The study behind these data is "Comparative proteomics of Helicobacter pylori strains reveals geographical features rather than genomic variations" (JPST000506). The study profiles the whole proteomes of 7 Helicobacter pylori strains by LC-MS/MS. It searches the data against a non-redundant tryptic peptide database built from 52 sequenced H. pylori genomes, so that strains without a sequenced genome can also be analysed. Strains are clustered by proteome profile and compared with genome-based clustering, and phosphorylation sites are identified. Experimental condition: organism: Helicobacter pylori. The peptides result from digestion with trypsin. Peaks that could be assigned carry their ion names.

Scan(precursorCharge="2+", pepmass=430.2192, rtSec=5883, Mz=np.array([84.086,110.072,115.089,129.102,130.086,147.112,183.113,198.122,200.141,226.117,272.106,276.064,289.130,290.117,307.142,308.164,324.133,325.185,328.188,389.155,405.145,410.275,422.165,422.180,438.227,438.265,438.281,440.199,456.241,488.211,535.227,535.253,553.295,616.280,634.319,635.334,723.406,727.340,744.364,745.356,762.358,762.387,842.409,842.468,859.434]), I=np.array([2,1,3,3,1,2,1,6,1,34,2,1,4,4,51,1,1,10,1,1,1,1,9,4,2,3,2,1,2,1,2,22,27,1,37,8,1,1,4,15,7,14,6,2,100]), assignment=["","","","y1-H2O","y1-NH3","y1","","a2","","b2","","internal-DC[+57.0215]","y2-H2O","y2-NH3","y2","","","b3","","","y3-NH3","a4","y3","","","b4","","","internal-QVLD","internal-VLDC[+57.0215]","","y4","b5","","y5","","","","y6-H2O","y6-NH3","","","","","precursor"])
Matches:
  PQVLDC[+57.0215]K, 99%
Chemical formula: C36H62N10O12S | Calculated mass: 858.4269 Da | Precursor mass error: -3.6 ppm | Intensity explained: 84% | Bond coverage: 5 of 6 | Protein: Elongation factor Ts (tsf, P55975) | Organism: Helicobacter pylori